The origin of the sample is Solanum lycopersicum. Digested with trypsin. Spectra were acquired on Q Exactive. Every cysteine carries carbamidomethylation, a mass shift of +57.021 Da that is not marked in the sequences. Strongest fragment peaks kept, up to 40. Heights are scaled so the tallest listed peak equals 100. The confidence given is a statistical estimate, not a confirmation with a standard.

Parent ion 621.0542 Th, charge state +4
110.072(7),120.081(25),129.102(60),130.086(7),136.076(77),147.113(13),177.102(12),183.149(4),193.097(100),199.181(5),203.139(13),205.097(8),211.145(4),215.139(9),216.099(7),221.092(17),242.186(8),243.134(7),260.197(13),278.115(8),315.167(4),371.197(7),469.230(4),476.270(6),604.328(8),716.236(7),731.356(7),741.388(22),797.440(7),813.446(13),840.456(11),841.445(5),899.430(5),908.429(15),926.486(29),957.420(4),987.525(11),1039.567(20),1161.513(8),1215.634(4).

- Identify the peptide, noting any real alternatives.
  1. GYGFIKPDDGSEDLFVHQSEIK 99%

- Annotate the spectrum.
  110.07: imm(H) | 120.08: imm(F) | 129.10: y1-H2O | 130.09: y1-NH3 | 136.08: imm(Y) | 147.11: y1 | 177.10: internal GF-CO | 193.10: a2 | 205.10: internal GF | 215.14: internal EI-CO | 216.10: internal QS | 221.09: b2 | 242.19: y2-H2O | 243.13: internal EI | 260.20: y2 | 278.12: b3 | 371.20: y6++ | 476.27: y4 | 604.33: y5 | 741.39: y6 | 840.46: y7 | 908.43: y16++ | 987.53: y8 | 1215.63: y10

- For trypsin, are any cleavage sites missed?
  The peptide contains none.